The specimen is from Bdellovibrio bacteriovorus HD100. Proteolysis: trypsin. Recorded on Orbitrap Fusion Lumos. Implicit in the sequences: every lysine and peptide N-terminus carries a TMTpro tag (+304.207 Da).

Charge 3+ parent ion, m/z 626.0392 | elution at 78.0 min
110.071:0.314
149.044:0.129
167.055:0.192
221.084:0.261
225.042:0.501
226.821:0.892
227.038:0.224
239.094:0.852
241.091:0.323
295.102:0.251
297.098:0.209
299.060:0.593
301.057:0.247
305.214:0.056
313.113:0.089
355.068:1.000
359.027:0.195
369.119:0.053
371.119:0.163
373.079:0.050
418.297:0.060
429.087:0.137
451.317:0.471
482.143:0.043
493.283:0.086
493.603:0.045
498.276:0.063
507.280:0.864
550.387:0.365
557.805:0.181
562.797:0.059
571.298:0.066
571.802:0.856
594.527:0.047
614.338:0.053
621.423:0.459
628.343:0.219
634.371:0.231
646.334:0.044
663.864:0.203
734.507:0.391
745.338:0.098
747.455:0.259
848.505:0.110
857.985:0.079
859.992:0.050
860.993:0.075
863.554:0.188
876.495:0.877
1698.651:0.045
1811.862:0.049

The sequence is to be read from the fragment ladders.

The precursor sits at m/z 626.0392 with charge 3+, so the neutral mass is 1875.096 Da.

y ions: C-terminus first, starting mass water plus a proton (19.018):
y1 451.317: +432.299 = K(+304.21)
y2 550.387: +99.070 = V
y3 621.423: +71.036 = A
y4 734.507: +113.084 = L/I
y5 863.554: +129.047 = E
From the last y ion up to MH+: 1012.55 = an unassigned stretch

b series read N-terminus first; origin at a proton (1.007):
b1 418.297: +417.290 = L/I with the terminal +304.21
b3 634.371: +216.074 = a gap, perhaps C + L/I, or D + T, or E + S
b4 747.455: +113.084 = L/I
b5 876.495: +129.040 = E

Between the cleavages of b 876.495 and y 863.554, by the precursor mass: 137.06 = H

So far the sequence reads L[gap 216.074]LEHELAVK, with masses in place of the unread parts. L is written for L/I.

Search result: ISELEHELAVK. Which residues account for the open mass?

The gap of 216.074 is SE, calculated 216.075.
Peptide mass: 1875.096 Da (calculated).

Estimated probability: 99%
Peaks accounted for:
* 110.071 = imm H
* 305.214 = intact tag
* 418.297 = b1
* 451.317 = y1
* 498.276 = b6-H2O^2+
* 507.280 = b6^2+
* 550.387 = y2
* 562.797 = b7-H2O^2+
* 571.802 = b7^2+
* 621.423 = y3
* 628.343 = b8^2+
* 634.371 = b3
* 663.864 = b9^2+
* 734.507 = y4
* 747.455 = b4
* 848.505 = a5
* 863.554 = y5
* 876.495 = b5